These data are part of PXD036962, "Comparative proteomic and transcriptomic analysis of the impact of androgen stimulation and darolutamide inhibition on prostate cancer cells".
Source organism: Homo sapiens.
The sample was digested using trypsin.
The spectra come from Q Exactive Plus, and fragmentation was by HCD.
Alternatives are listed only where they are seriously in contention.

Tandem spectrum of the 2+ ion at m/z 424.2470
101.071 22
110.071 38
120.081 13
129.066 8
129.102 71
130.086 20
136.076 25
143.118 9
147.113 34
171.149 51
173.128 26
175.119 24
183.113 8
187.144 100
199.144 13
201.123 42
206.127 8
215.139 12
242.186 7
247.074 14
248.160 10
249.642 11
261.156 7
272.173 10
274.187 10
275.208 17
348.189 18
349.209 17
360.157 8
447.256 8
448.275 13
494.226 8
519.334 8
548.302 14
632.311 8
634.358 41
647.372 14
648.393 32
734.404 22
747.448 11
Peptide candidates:
1) ISVTVSNK (firm)
Modifications: none; Elemental formula: C36H66N10O13; Calculated mass: 846.4811 Da; Intensity explained: 34%; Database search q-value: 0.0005; Protein: Uncharacterized protein C19orf47 (C19orf47, Q8N9M1); Location: 167-174; Organism: Homo sapiens; Order taken from the database: none
Ion assignments:
- y1 +K, 147.113
- y2 +N, 261.156
- y3 +S, 348.189
- y4 +V, 447.256
- y5 +T, 548.302
- y6 +V, 647.372
- y7 +S, 734.404
- b2 +IS, 201.123
- y1-H2O, 129.102
- y1-NH3, 130.086
- b2-H2O, 183.113
- a2, 173.128